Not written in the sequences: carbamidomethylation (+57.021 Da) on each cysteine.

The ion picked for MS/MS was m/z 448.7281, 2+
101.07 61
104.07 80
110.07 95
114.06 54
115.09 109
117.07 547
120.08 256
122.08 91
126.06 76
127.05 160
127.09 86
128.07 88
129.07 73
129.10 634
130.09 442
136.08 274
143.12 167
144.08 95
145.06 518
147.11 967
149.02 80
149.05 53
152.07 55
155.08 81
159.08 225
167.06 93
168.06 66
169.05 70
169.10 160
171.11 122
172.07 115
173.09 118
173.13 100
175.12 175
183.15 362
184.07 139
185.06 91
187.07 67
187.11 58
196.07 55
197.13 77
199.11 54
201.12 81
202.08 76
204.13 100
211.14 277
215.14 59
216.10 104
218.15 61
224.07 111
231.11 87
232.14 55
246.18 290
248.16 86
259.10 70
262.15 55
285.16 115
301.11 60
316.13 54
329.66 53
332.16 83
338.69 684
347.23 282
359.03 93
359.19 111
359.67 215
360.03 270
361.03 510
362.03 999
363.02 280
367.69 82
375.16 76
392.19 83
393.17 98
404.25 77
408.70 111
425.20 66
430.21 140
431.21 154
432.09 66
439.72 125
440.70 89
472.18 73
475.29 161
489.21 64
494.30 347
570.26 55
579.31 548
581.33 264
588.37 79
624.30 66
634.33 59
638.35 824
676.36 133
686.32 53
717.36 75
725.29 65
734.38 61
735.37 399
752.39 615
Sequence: GSNGSFTVK, 99%
Modified residues: none | Elemental formula: C38H61N11O14 | Calculated monoisotopic mass: 895.4399 Da | Bond coverage: 7 of 8 | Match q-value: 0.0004 | Organism: Marchantia polymorpha | Neutral mass: 895.442 Da | Order not shown by the fragments: G1-S2
Fragment annotation:
- 117.07: a2
- 120.08: Imm-F
- 127.05: b2-H2O
- 129.10: y1-H2O
- 130.09: y1-NH3
- 145.06: b2
- 147.11: y1
- 246.18: y2
- 259.10: b3
- 316.13: b4
- 347.23: y3
- 367.69: y7-H2O++
- 393.17: internal GSFT
- 439.72: precursor-H2O++
- 494.30: y4
- 581.33: y5
- 638.35: y6
- 734.38: y7-H2O
- 735.37: y7-NH3
- 752.39: y7

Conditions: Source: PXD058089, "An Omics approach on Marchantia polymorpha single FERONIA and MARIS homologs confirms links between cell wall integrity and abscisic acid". Organism: Marchantia polymorpha. Conditions of this sample: run type: fraction series; material: thallus with rhizoids; pooled conditions: Tak-1, Tak-2, Mpfer-1, Mpmri-1; extract: strong cation exchange fractionation; fraction: SCX fraction 6. Enzyme used for proteolysis: trypsin. The mass spectrometer used was Q Exactive Plus, with HCD as the fragmentation method.